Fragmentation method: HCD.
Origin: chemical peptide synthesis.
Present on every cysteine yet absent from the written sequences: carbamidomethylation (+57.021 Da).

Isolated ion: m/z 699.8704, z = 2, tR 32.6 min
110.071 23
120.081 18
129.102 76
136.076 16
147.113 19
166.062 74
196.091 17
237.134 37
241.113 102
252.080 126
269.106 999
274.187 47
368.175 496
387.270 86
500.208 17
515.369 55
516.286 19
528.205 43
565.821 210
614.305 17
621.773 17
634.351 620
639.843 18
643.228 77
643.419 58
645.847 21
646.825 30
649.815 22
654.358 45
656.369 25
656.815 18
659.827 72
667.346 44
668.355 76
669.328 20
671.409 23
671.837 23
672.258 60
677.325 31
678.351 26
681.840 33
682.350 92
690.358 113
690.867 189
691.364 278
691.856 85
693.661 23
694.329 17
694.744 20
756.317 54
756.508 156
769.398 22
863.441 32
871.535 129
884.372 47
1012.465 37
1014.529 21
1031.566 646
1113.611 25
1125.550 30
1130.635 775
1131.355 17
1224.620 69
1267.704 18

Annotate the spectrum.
{"y2": 274.187, "y3": 387.270, "y4": 515.369, "y5": 643.419, "y6": 756.508, "y7": 871.535, "y8": 1031.566, "y8++": 516.286, "y9": 1130.635, "y9++": 565.821, "y10++": 634.351, "b2": 269.106, "b3": 368.175, "b4": 528.205, "b5": 643.228, "b6": 756.317, "b7": 884.372, "b8": 1012.465, "b9": 1125.550, "b10": 1224.620, "y9-NH3": 1113.611, "a2": 241.113, "a4": 500.208, "precursor-H2O++": 690.867, "precursor-NH3++": 691.364, "internal HV": 237.134, "imm(H)": 110.071}

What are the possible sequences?
MHVCDLQKLVR, probability 99%

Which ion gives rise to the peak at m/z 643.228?
m/z 643.228, ion b5, the first 5 residues (MHVCD), charge 1+.

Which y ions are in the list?
y2, y3, y4, y5, y6, y7, y8, y9 and y10.

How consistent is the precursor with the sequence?
theoretical_mz=699.8709; error=-0.7 ppm.